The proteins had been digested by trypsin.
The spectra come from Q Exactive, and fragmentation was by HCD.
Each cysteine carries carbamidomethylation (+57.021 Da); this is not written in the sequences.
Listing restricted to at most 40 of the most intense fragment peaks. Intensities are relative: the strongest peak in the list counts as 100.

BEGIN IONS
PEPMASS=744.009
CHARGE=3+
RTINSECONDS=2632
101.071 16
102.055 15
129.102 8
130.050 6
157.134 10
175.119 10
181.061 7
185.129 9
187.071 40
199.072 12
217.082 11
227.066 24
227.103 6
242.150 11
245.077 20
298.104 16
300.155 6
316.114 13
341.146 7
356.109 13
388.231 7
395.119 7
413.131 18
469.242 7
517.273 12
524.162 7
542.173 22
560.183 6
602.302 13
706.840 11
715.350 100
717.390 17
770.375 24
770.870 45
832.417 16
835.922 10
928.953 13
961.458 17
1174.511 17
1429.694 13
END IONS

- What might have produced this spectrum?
  EDEGEIQPENKEDSIENVR [firm]

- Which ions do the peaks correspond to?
  Q immonium = 101.071 | a1 = 102.055 | y1 = 175.119 | internal-EG = 187.071 | a2 = 217.082 | b2-H2O = 227.066 | internal-PE = 227.103 | internal-IQ = 242.150 | b2 = 245.077 | internal-EGE-H2O = 298.104 | internal-GEI = 300.155 | internal-EGE = 316.114 | internal-PEN = 341.146 | b3-H2O = 356.109 | y3 = 388.231 | b4-H2O = 413.131 | internal-PENK = 469.242 | y4 = 517.273 | b5-H2O = 542.173 | b5 = 560.183 | y10++ = 602.302 | y12-NH3++ = 706.840 | y12++ = 715.350 | y6 = 717.390 | y13-H2O++ = 770.375 | y13-NH3++ = 770.870 | y7 = 832.417 | y14++ = 835.922 | y16++ = 928.953 | y8 = 961.458 | y12 = 1429.694

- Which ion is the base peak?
  The peak at m/z 715.350 comes from y12++, that is, the last 12 residues (PENKEDSIENVR), charge 2+.